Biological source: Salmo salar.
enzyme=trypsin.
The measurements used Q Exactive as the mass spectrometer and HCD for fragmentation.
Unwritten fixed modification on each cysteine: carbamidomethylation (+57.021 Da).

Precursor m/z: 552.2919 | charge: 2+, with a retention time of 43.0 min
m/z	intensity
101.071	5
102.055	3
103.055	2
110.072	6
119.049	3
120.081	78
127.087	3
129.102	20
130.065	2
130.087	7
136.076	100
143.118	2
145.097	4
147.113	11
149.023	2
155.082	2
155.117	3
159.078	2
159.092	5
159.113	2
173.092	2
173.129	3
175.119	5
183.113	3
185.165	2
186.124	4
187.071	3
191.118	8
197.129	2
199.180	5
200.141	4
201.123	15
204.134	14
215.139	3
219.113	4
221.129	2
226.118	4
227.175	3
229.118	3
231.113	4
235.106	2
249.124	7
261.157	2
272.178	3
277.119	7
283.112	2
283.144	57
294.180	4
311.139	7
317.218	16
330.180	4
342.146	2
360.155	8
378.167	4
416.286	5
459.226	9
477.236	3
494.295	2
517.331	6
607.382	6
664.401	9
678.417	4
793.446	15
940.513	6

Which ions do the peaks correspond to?
147.11 y1 +K
204.13 y2 +G
317.22 y3 +L
416.29 y4 +V
517.33 y5 +T
664.40 y6 +F
793.45 y7 +E
940.51 y8 +F
311.14 b2 +YF
129.10 y1-H2O
130.09 y1-NH3
186.12 y2-H2O
283.14 a2
173.13 internal-TV-CO
183.11 internal-TV-H2O
201.12 internal-TV
221.13 internal-FT-CO
231.11 internal-FT-H2O
249.12 internal-FT
277.12 internal-FE
360.16 internal-EFT-H2O
378.17 internal-EFT
477.24 internal-EFTV
102.06 immonium E
120.08 immonium F
136.08 immonium Y

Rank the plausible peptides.
YFEFTVLGK (prob. 99%)

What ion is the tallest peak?
The peak at m/z 136.076 is assigned to immonium Y, which represents the immonium ion of tyrosine.